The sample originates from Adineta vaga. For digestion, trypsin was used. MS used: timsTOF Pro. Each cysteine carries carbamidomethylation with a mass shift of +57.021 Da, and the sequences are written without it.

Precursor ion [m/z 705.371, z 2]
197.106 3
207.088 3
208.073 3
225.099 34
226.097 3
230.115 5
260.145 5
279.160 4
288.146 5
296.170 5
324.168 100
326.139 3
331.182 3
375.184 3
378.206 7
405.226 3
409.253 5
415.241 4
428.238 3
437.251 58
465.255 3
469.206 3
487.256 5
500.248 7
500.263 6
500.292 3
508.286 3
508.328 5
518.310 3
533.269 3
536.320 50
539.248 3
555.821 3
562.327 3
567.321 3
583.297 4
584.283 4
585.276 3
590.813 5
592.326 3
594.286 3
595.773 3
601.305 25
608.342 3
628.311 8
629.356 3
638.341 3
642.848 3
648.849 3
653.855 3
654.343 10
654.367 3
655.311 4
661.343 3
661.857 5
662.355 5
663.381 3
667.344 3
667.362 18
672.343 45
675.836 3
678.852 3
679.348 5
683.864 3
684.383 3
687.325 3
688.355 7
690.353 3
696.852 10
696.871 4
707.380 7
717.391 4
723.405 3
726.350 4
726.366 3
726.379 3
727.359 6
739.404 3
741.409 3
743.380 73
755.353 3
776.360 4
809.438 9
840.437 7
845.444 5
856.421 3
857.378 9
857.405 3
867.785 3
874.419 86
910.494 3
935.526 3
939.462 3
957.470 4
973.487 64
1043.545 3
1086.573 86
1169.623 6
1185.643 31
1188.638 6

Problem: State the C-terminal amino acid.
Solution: Asparagine, symbol N.

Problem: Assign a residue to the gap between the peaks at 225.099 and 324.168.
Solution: Difference 99.069, in line with valine (V) (residue mass 99.068).

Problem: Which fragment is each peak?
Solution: 230.115 -> y(2)+ +PN, 500.263 -> y(4)+ +NR, 601.305 -> y(5)+ +T, 672.343 -> y(6)+ +A, 743.380 -> y(7)+ +A, 874.419 -> y(8)+ +M, 973.487 -> y(9)+ +V, 487.256 -> y(9)++, 1086.573 -> y(10)+ +I, 1185.643 -> y(11)+ +V, 661.857 -> y(12)++ +H, 225.099 -> b(2)+ +SH, 324.168 -> b(3)+ +V, 437.251 -> b(4)+ +I, 536.320 -> b(5)+ +V, 667.362 -> b(6)+ +M, 809.438 -> b(8)+ +AA, 405.226 -> b(8)++, 910.494 -> b(9)+ +T, 590.813 -> b(11)++ +NR, 583.297 -> y(5)-H2O+, 584.283 -> y(5)-NH3+, 654.343 -> y(6)-H2O+, 655.311 -> y(6)-NH3+, 726.350 -> y(7)-NH3+, 856.421 -> y(8)-H2O+, 857.405 -> y(8)-NH3+, 207.088 -> b(2)-H2O+, 518.310 -> b(5)-H2O+, 197.106 -> a(2)+, 296.170 -> a(3)+, 508.328 -> a(5)+, 696.852 -> parent-NH3++, 415.241 -> int(IVMA), 662.355 -> y(12)++ 13C

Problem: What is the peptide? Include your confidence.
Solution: SHVIVMAATNRPN 0.99